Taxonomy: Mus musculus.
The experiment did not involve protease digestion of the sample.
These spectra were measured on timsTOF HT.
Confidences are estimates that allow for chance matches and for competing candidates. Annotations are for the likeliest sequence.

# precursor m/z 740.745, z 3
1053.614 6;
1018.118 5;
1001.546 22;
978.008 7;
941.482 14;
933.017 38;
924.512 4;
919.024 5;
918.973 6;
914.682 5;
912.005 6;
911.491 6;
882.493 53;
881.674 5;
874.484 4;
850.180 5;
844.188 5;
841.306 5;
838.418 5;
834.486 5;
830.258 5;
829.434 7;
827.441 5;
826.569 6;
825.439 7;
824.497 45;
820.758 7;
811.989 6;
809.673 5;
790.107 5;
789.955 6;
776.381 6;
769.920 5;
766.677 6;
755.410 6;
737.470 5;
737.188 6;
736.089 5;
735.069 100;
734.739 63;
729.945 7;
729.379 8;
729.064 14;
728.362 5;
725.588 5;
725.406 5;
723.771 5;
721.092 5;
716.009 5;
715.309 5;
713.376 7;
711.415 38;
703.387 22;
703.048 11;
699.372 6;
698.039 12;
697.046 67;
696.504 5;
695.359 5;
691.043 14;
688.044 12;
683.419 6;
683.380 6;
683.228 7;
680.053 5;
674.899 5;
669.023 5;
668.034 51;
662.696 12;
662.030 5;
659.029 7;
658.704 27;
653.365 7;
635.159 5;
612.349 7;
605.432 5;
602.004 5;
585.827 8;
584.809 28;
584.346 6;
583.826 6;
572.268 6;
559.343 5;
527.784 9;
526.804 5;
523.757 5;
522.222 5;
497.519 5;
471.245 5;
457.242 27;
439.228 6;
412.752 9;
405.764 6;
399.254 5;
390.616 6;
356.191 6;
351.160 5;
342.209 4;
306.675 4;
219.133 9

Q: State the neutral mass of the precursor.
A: Neutral mass: 2219.213 Da; formula: (m/z − 1.00728) × 3.

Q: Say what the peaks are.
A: y2 +SL 219.133; y3 +H 356.191; y4 +T 457.242; y5 +D 572.268; y6 +R 728.362; y7 +V 827.441; y8 +N 941.482; y8²⁺ 471.245; y9²⁺ +L 527.784; y10²⁺ +N 584.809; y13²⁺ +LLD 755.410; y16²⁺ +TLV 912.005; b6 612.349; b6²⁺ 306.675; b7 +V 711.415; b8 +L 824.497; b8²⁺ 412.752; b10²⁺ +LD 526.804; b11²⁺ +N 583.826; b16²⁺ 882.493; b17²⁺ +T 933.017; b18²⁺ +H 1001.546; y4-H2O 439.228; b17-NH3²⁺ 924.512; a7 683.419; precursor-H2O³⁺ 734.739; precursor-NH3³⁺ 735.069

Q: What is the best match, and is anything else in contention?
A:
* SGPRTLVLLDNLNVRDTHSL, probability 0.99